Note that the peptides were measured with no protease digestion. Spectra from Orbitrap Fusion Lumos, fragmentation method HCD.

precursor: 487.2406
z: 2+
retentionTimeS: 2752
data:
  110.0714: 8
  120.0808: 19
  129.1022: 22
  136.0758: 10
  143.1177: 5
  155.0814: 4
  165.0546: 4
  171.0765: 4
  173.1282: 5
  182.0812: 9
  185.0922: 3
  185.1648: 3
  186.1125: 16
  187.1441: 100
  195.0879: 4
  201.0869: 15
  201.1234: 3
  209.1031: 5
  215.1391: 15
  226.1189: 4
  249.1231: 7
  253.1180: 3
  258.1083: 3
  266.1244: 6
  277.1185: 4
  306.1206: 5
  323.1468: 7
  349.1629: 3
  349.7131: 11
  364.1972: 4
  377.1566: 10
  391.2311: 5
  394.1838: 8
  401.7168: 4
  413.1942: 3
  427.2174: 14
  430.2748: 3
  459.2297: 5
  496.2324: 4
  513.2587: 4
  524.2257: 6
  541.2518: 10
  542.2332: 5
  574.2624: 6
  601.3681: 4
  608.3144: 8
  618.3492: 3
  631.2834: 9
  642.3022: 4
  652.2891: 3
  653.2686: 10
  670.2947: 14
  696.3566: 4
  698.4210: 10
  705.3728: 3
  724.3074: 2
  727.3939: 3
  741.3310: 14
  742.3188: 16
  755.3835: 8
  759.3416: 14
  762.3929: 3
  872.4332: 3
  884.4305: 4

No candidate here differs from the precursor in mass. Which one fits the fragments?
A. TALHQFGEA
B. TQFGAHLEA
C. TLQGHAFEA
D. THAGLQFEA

C, TLQGHAFEA.

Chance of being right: 0.99
Fragment matches: 574.26 y5, 631.28 y6, 759.34 y7, 872.43 y8, 215.14 b2, 608.31 b6, 755.38 b7, 884.43 b8, 201.09 y2-H2O, 741.33 y7-H2O, 742.32 y7-NH3, 187.14 a2, 727.39 a7, 195.09 int GH, 209.10 int HA, 249.12 int FE-CO, 266.12 int GHA, 277.12 int FE, 323.15 int QGH, 394.18 int QGHA, 413.19 int GHAF, 110.07 H immonium, 120.08 F immonium